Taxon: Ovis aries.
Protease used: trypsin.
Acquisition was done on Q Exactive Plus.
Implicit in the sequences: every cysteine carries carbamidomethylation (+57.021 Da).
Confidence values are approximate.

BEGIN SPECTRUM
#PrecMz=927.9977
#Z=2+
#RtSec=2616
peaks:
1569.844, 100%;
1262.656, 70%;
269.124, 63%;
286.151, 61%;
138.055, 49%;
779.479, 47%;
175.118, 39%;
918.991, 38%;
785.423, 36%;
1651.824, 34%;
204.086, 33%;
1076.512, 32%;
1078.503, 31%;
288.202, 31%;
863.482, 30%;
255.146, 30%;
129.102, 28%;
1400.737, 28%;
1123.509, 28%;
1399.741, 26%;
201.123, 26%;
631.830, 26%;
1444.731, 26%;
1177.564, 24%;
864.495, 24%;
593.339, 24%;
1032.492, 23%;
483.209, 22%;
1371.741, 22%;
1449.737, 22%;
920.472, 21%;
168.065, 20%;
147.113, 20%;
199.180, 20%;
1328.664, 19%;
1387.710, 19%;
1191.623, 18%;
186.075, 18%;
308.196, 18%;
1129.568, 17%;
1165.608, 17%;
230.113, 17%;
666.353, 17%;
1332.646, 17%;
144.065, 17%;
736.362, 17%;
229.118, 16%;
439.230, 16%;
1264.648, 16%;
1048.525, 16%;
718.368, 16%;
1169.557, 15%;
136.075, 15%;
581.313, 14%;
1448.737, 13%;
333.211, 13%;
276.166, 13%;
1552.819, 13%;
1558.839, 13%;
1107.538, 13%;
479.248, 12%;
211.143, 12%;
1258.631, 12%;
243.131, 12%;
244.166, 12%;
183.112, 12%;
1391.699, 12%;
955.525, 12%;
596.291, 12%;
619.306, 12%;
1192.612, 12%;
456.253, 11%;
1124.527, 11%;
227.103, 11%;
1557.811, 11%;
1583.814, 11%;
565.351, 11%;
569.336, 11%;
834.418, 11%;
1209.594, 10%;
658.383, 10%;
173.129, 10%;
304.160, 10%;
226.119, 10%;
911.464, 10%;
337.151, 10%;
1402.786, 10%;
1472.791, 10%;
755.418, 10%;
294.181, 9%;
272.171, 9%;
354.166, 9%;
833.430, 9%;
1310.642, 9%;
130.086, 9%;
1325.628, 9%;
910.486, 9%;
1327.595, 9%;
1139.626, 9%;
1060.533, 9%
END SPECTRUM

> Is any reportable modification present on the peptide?
No, there is none to report.

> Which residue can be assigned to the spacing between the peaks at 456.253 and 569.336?
The separation is 113.083, consistent with leucine or isoleucine (L/I) at residue mass 113.084.

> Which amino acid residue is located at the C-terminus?
That is arginine (R).

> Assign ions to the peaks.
{"175.118": "y1", "255.146": "y2-NH3", "269.124": "b2-NH3", "272.171": "y2", "286.151": "b2", "308.196": "internal PPL", "439.230": "y4-NH3", "456.253": "y4", "569.336": "y5", "593.339": "b5", "631.830": "y11++", "779.479": "y7", "785.423": "y14++", "863.482": "y15++", "918.991": "prec-H2O++", "1048.525": "a9", "1076.512": "b9", "1165.608": "y10", "1262.656": "y11", "1371.741": "a12", "1399.741": "b12", "1400.737": "b12 13C", "1472.791": "y13", "1552.819": "y14-NH3", "1569.844": "y14", "1583.814": "b14"}

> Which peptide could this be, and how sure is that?
ERPPLPPCEPILPSPR (secure, 99%)

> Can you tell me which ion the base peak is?
The peak at m/z 1569.844 is y14: the last 14 residues (PPLPPCEPILPSPR), charge 1+.